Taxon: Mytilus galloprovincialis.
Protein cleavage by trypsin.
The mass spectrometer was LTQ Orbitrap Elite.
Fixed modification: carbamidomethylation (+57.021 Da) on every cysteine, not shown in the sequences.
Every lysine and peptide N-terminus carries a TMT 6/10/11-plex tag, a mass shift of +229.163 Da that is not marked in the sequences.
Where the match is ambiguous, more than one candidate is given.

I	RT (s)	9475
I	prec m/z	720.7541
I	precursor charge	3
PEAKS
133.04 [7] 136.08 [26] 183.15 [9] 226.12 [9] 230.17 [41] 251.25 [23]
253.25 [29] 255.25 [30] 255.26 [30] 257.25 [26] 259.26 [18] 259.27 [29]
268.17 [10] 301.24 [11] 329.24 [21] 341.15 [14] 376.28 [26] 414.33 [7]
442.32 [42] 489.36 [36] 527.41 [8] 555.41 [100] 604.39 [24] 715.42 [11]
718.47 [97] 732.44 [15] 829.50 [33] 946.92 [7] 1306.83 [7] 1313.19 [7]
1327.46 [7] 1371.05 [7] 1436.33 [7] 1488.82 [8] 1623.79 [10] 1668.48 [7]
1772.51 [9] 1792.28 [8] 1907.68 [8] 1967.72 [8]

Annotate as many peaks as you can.
y1 +K: 376.28
y2 +L: 489.36
y3 +D: 604.39
y4 +Q: 732.44
y5 +P: 829.50
b1 +V: 329.24
b2 +L: 442.32
b3 +I: 555.41
b4 +Y: 718.47
y4-NH3: 715.42
a1: 301.24
a2: 414.33
a3: 527.41
internal PQ: 226.12
internal PIG: 268.17
internal PQD: 341.15
C(cam) immonium: 133.04
Y immonium: 136.08
tag ion: 230.17

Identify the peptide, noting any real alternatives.
1. VLIYPIGVSCPQDLK [99%]